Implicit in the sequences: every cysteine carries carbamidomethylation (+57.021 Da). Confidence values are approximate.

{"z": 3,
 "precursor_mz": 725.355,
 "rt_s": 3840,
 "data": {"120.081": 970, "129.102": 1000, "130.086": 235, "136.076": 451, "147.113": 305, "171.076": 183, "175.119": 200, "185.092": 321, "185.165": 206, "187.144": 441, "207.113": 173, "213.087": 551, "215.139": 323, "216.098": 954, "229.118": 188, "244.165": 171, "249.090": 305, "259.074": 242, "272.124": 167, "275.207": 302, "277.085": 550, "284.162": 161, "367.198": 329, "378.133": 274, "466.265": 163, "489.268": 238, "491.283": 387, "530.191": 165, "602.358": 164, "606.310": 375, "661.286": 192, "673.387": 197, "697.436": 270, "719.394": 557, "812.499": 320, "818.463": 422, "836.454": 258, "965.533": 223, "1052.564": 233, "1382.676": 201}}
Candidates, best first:
#1 M(ox)ETSTIIDGGTSFVIDSEKK, near certain
Matched intensity: 69%
Bonds covered: 11 of 19
Precursor neutral mass: 2173.043 Da
Order not fixed by the main ion series: M1-E2, S4-I7, D8-T11, S17-E18
Fragment ions:
| m/z | ion |
|---|---|
| 147.113 | y1 |
| 275.207 | y2 |
| 491.283 | y4 |
| 606.310 | y5 |
| 719.394 | y6 |
| 818.463 | y7 |
| 965.533 | y8 |
| 1052.564 | y9 |
| 1382.676 | y13 |
| 277.085 | b2 |
| 378.133 | b3 |
| 129.102 | y1-H2O |
| 130.086 | y1-NH3 |
| 213.087 | b2-CH4SO |
| 259.074 | b2-H2O |
| 661.286 | b6-H2O |
| 249.090 | a2 |
| 187.144 | internal TI-CO |
| 215.139 | internal TI |
| 216.098 | internal GGT |
| 229.118 | internal ID |
| 120.081 | imm. F |

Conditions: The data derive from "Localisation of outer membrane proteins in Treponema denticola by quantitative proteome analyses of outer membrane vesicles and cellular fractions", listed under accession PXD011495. The biological material was derived from Treponema denticola ATCC 35405. SDS-PAGE for 6 min, in-gel trypsin digestion, Orbitrap (Q Exactive) LC-MS/MS, label-free quantification with MaxQuant. Sample conditions: strain: ATCC 35405. The digest was prepared with trypsin. The instrument was Q Exactive.